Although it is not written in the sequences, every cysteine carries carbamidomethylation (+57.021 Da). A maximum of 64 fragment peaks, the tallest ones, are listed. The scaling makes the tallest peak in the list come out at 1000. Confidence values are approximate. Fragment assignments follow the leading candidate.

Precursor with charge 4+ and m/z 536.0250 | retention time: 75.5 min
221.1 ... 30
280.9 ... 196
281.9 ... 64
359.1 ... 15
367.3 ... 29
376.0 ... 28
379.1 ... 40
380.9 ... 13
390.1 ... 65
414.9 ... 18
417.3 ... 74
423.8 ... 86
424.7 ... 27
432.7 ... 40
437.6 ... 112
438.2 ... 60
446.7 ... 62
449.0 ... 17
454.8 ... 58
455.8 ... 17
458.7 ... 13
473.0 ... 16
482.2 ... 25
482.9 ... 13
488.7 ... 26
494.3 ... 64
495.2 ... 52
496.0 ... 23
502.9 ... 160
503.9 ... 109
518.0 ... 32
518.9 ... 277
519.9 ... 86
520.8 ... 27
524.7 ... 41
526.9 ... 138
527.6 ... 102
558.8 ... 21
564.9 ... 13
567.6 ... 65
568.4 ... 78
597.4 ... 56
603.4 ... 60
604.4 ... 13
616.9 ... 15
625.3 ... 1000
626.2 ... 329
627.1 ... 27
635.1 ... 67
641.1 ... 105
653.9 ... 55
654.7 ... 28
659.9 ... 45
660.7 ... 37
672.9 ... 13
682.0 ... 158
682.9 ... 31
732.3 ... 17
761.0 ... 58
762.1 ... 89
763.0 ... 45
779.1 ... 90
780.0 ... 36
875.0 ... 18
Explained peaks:
y9 2+	494.3
y11 2+ +DF	625.3
y12 2+ +I	682.0
y14 3+ +NT	526.9
y17 3+ +LDD	641.1
b2 +YG	221.1
Potential peptides:
#1 YGLDDNTIDFIGHALALHR, 99%
Elemental formula: C96H145N27O29
Calculated mass: 2140.0702 Da
Bond coverage: 5 of 18
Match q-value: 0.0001
Precursor neutral mass: 2140.071 Da

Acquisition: Enzyme used for proteolysis: trypsin. Fragmentation used: CID. The fragment scans are low resolution (about ±0.5 m/z).